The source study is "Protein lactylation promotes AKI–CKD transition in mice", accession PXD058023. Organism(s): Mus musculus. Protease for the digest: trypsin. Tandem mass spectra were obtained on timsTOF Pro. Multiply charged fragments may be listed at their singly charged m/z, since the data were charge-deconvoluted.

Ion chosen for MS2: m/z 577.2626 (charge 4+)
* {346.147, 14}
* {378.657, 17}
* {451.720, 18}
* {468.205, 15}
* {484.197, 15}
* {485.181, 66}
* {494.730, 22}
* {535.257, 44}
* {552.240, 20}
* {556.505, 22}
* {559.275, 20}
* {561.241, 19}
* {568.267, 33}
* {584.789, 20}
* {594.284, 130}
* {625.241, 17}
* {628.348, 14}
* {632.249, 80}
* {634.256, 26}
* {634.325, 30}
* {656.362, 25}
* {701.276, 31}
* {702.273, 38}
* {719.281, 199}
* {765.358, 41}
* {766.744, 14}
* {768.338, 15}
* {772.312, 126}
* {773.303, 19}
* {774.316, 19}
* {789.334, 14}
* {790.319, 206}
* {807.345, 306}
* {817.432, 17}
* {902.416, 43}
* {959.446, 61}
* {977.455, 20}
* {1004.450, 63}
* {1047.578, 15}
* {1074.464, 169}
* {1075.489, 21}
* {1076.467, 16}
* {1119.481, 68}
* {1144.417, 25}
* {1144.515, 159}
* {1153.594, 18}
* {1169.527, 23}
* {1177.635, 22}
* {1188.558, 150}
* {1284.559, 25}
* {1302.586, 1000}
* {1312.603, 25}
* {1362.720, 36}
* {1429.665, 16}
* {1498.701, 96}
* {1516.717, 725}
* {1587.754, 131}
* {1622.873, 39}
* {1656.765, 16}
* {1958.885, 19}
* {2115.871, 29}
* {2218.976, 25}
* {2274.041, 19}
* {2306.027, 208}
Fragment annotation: y11+ 1302.586; y12+ 1516.717; precursor+ 2306.027; b7+ 790.319; b6+ 719.281; y9+ 1074.464; y13+ 1587.754; y10++ 594.284; b7-H2O+ 772.312; y12-H2O+ 1498.701; b5+ 632.249; b9+ 1119.481; b4+ 485.181; b8+ 1004.450; y8+ 959.446; y4+ 535.257; y7+ 902.416; y6+ 765.358; b6-H2O+ 701.276; y5+ 634.325; y18+ 2218.976; y11-H2O+ 1284.559; y7++ 451.720; y14-H2O+ 1656.765
Top candidate: SMHEFSAK[hydroxyisobutyryl]DIDGHMVC[Carbamidomethyl]LDK
Probability correct: 0.90
Cleavages seen: 13 of 18; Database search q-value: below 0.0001; Protein match: Phospholipid hydroperoxide glutathione peroxidase GPX4 (Gpx4, O70325); Neutral mass: 2305.021 Da